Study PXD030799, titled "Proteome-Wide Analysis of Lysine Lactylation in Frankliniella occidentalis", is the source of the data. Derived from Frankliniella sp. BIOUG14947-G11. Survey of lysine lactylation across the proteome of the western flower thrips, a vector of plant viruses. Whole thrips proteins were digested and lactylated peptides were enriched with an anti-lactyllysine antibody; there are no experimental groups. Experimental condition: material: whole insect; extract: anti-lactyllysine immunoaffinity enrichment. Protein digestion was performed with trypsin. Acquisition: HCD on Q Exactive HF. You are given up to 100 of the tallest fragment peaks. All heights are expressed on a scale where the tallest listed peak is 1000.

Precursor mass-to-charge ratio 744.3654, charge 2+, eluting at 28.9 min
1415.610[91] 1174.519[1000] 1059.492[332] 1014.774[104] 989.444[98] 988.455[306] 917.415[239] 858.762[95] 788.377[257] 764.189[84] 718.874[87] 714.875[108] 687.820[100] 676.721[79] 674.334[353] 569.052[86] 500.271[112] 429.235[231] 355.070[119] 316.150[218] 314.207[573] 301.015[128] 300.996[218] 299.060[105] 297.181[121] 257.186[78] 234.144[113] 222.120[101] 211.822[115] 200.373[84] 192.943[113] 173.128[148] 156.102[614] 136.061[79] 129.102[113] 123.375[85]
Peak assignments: 234.144 (y2 +SK); 674.334 (y6); 788.377 (y7 +N); 917.415 (y8 +E); 988.455 (y9 +A); 1059.492 (y10 +A); 1174.519 (y11 +D); 687.820 (y12 2+ +K[Lactyl]); 314.207 (b2 +IK[Lactyl]); 429.235 (b3 +D); 500.271 (b4 +A); 129.102 (y1-H2O); 297.181 (b2-NH3); 316.150 (int(K[Lactyl]D))
Candidate sequences:
#1 IK[Lactyl]DAAENPDDISK (very likely, 90%)
Modifications: lactylation on K2
Chemical formula: C62H102N16O26
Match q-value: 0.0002
Neutral mass: 1486.716 Da